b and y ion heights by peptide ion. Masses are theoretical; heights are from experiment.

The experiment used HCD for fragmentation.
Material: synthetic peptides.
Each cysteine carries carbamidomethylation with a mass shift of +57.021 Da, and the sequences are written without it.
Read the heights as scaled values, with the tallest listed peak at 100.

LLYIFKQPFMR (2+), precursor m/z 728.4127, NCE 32
1) (175.119 15.0%) y1
2) (227.175 58.0%) b2
3) (390.239 54.0%) b3
4) (403.721 7.0%) y6 2+
5) (477.255 11.0%) y7 2+
6) (503.323 7.0%) b4
7) (533.797 14.0%) y8 2+
8) (550.281 45.0%) y4
9) (615.329 45.0%) y9 2+
10) (650.391 3.0%) b5
11) (671.871 12.0%) y10 2+
12) (678.339 41.0%) y5
13) (806.434 47.0%) y6
14) (906.545 7.0%) b7
15) (953.503 100.0%) y7
16) (1066.587 42.0%) y8
17) (1229.650 39.0%) y9
18) (1342.734 3.0%) y10

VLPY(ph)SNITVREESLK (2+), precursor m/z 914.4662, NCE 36
1) (147.113 16.0%) y1
2) (213.160 7.0%) b2
3) (260.197 5.0%) y2
4) (347.229 10.0%) y3
5) (476.271 6.0%) y4
6) (605.314 2.0%) y5
7) (638.349 2.0%) y11 2+
8) (761.415 16.0%) y6
9) (808.390 100.0%) y13 2+
10) (860.484 9.0%) y7
11) (864.932 10.0%) y14 2+
12) (961.531 40.0%) y8
13) (1074.615 15.0%) y9
14) (1188.658 8.0%) y10
15) (1275.690 32.0%) y11
16) (1518.720 3.0%) y12
17) (1615.773 13.0%) y13

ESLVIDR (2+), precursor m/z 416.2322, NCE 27
1) (175.119 18.0%) y1
2) (217.082 5.0%) b2
3) (251.653 4.0%) y4 2+
4) (290.146 23.0%) y2
5) (308.195 1.0%) y5 2+
6) (330.166 3.0%) b3
7) (403.230 100.0%) y3
8) (502.298 59.0%) y4
9) (615.382 22.0%) y5
10) (702.414 9.0%) y6

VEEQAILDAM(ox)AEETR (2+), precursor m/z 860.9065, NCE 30
1) (175.119 6.0%) y1
2) (229.118 38.0%) b2
3) (276.167 13.0%) y2
4) (358.161 18.0%) b3
5) (405.209 11.0%) y3
6) (486.219 11.0%) b4
7) (526.240 3.0%) y9 2+
8) (534.252 7.0%) y4
9) (557.257 39.0%) b5
10) (605.289 14.0%) y5
11) (670.341 18.0%) b6
12) (682.330 1.0%) y12 2+
13) (752.324 11.0%) y6
14) (783.425 4.0%) b7
15) (823.361 33.0%) y7
16) (938.388 63.0%) y8
17) (1051.472 100.0%) y9
18) (1164.557 43.0%) y10
19) (1235.594 29.0%) y11
20) (1363.652 5.0%) y12
21) (1492.695 4.0%) y13

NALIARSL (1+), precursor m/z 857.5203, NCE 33
1) (186.087 32.0%) b2
2) (219.134 3.0%) y2
3) (299.171 100.0%) b3
4) (375.235 8.0%) y3
5) (412.255 33.0%) b4
6) (446.272 11.0%) y4
7) (483.293 8.0%) b5
8) (559.356 4.0%) y5
9) (639.394 36.0%) b6
10) (672.440 4.0%) y6
11) (726.426 11.0%) b7
12) (743.477 5.0%) y7

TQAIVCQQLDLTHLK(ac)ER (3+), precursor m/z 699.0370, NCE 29
1) (175.119 7.0%) y1
2) (230.114 100.0%) b2
3) (301.151 74.0%) b3
4) (304.162 8.0%) y2
5) (413.233 5.0%) y6 2+
6) (414.235 8.0%) b4
7) (474.267 8.0%) y3
8) (587.351 24.0%) y4
9) (647.859 8.0%) y10 2+
10) (724.410 26.0%) y5
11) (791.904 80.0%) y12 2+
12) (825.458 30.0%) y6
13) (841.438 91.0%) y13 2+
14) (897.980 46.0%) y14 2+
15) (933.499 94.0%) y15 2+
16) (938.542 27.0%) y7
17) (1053.569 33.0%) y8
18) (1166.653 23.0%) y9
19) (1294.711 13.0%) y10

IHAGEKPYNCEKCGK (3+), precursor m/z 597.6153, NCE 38
1) (147.113 6.0%) y1
2) (204.134 22.0%) y2
3) (251.150 100.0%) b2
4) (322.187 18.0%) b3
5) (364.165 43.0%) y3
6) (492.260 15.0%) y4
7) (578.250 17.0%) y9 2+
8) (621.302 10.0%) y5
9) (642.297 16.0%) y10 2+
10) (735.329 17.0%) y12 2+
11) (770.848 53.0%) y13 2+
12) (781.333 19.0%) y6
13) (895.376 29.0%) y7
14) (1058.439 13.0%) y8
15) (1155.492 81.0%) y9

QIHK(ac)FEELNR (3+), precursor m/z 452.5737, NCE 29
1) (175.119 18.0%) y1
2) (201.627 3.0%) y3 2+
3) (275.161 2.0%) b4 2+
4) (289.162 42.0%) y2
5) (348.695 2.0%) b5 2+
6) (379.209 33.0%) b3
7) (402.246 75.0%) y3
8) (404.203 16.0%) y6 2+
9) (413.216 3.0%) b6 2+
10) (489.256 4.0%) y7 2+
11) (531.289 100.0%) y4
12) (549.314 7.0%) b4
13) (557.786 15.0%) y8 2+
14) (614.328 3.0%) y9 2+
15) (660.331 53.0%) y5
16) (696.383 4.0%) b5
17) (807.400 25.0%) y6
18) (825.425 2.0%) b6
19) (954.468 2.0%) b7
20) (977.505 8.0%) y7

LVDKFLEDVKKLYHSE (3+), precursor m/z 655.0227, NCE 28
1) (148.060 10.0%) y1
2) (213.160 26.0%) b2
3) (235.092 25.0%) y2
4) (328.187 9.0%) b3
5) (372.151 11.0%) y3
6) (388.701 7.0%) y6 2+
7) (452.748 13.0%) y7 2+
8) (456.282 4.0%) b4
9) (480.755 3.0%) b8 2+
10) (502.282 79.0%) y8 2+
11) (535.215 7.0%) y4
12) (559.796 11.0%) y9 2+
13) (603.350 7.0%) b5
14) (624.317 4.0%) y10 2+
15) (648.299 10.0%) y5
16) (658.385 8.0%) b11 2+
17) (680.859 15.0%) y11 2+
18) (714.927 7.0%) b12 2+
19) (716.434 4.0%) b6
20) (754.393 42.0%) y12 2+
21) (776.394 20.0%) y6
22) (796.458 7.0%) b13 2+
23) (818.441 20.0%) y13 2+
24) (845.477 5.0%) b7
25) (864.988 23.0%) b14 2+
26) (875.954 100.0%) y14 2+
27) (904.489 8.0%) y7
28) (908.504 3.0%) b15 2+
29) (925.488 14.0%) y15 2+
30) (960.504 31.0%) b8
31) (1059.572 7.0%) b9
32) (1118.584 2.0%) y9
33) (1360.711 1.0%) y11

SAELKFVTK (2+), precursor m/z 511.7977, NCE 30
1) (147.113 51.0%) y1
2) (159.076 100.0%) b2
3) (248.160 42.0%) y2
4) (288.119 73.0%) b3
5) (347.229 15.0%) y3
6) (368.242 10.0%) y6 2+
7) (401.203 17.0%) b4
8) (432.763 37.0%) y7 2+
9) (468.282 57.0%) y8 2+
10) (494.297 41.0%) y4
11) (529.298 5.0%) b5
12) (622.392 60.0%) y5
13) (676.366 19.0%) b6
14) (735.476 75.0%) y6
15) (775.435 28.0%) b7
16) (864.519 76.0%) y7
17) (876.483 17.0%) b8
18) (935.556 5.0%) y8

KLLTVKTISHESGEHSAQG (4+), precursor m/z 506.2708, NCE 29
1) (204.098 77.1%) y2
2) (242.186 11.4%) b2
3) (275.135 11.4%) y3
4) (355.270 11.4%) b3
5) (362.167 8.6%) y4
6) (374.573 22.9%) b10 3+
7) (417.587 42.9%) b11 3+
8) (446.598 8.6%) b12 3+
9) (456.318 11.4%) b4
10) (508.619 8.6%) b14 3+
11) (554.305 57.1%) b15 3+
12) (555.386 28.6%) b5
13) (561.356 42.9%) b10 2+
14) (563.231 8.6%) y11 2+
15) (583.316 100.0%) b16 3+
16) (594.299 37.1%) y17 3+
17) (606.995 91.4%) b17 3+
18) (619.773 11.4%) y12 2+
19) (631.994 45.7%) y18 3+
20) (649.681 22.9%) b18 3+
21) (670.297 54.3%) y13 2+
22) (683.481 14.3%) b6
23) (685.290 17.1%) y7
24) (734.345 11.4%) y14 2+
25) (762.425 37.1%) b14 2+
26) (772.322 40.0%) y8
27) (901.365 17.1%) y9